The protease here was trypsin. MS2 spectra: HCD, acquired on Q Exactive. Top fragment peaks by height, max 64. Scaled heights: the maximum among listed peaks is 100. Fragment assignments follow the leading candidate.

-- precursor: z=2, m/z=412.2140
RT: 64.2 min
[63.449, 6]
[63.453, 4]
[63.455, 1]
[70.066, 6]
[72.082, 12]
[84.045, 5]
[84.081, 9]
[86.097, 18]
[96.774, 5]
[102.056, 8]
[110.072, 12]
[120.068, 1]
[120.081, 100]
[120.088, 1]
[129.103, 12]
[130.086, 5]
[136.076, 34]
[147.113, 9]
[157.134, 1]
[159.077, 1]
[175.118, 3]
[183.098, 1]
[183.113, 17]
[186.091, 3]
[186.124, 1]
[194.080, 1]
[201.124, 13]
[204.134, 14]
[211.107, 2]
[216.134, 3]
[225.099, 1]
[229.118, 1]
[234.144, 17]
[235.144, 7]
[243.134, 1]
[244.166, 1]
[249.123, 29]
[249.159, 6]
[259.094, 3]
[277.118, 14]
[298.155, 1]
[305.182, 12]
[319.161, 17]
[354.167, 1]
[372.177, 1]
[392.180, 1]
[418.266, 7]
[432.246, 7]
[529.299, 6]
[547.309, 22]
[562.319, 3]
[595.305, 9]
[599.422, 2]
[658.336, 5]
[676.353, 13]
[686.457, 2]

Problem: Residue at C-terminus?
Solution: Lysine (K)

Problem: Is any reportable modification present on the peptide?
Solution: No reportable modification.

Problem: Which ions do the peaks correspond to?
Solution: y1 at 147.113 | y2 at 234.144 | y3 at 305.182 | y4 at 418.266 | y5 at 547.309 | y6 at 676.353 | b2 at 277.118 | y1-H2O at 129.103 | y1-NH3 at 130.086 | y2-H2O at 216.134 | y4-NH3^2 at 201.124 | y5-H2O at 529.299 | y6-H2O at 658.336 | a2 at 249.123 | int(AS) at 159.077 | int(EL) at 243.134 | int(EE) at 259.094 | int(EEL-H2O) at 354.167 | int(EEL) at 372.177 | imm E-H2O at 84.045 | imm K-NH3 at 84.081 | imm L/I at 86.097 | imm E at 102.056 | imm F at 120.081

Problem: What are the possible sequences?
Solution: FEELASK [99%]

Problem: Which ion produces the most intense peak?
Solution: The signal at m/z 120.081 is annotated imm F: the immonium ion of phenylalanine.

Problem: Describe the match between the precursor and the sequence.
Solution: theoretical_mz=412.2134; error=+1.4 ppm.

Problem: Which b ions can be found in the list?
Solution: b2.

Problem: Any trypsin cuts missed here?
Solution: Missed cleavages: none.